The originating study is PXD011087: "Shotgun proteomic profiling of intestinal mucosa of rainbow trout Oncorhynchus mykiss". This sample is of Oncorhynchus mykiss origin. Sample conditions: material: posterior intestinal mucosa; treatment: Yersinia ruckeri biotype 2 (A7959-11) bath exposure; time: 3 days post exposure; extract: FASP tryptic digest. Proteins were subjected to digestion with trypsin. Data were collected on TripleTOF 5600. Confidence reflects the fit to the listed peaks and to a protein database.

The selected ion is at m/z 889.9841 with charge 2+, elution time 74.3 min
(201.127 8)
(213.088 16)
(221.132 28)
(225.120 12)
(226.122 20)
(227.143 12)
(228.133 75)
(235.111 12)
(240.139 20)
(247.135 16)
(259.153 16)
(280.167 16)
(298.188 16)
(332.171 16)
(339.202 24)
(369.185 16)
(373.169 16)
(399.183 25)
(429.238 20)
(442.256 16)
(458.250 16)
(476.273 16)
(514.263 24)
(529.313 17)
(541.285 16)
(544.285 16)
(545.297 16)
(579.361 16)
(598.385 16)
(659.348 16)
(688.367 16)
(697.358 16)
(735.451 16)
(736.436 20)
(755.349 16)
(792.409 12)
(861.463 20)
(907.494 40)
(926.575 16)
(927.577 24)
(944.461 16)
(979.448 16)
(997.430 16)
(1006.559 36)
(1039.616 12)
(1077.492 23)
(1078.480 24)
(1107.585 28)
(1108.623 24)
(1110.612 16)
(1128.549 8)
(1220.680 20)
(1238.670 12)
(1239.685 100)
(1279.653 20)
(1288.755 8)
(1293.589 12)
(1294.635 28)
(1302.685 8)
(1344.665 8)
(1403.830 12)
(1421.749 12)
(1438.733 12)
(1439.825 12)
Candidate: INISMLTVGDGVTLAFK, secure, 99%
Calculated mass: 1777.9648 Da; Error: -6.3 ppm; Bond coverage: 8 of 16; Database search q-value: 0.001; Precursor neutral mass: 1777.954 Da; Order taken from the database: I1-N2, S4-M5, G9-D10, G11-V12, T13-K17
Peak annotations: b2 (228.13), y9 (907.49), y10 (1006.56), y11 (1107.59), y12 (1220.68), y5 (579.36), internal TVGD (373.17), y11-H2O²⁺ (545.30), b5-H2O (541.29), y7 (735.45), y14-NH3 (1421.75), y14 (1438.73)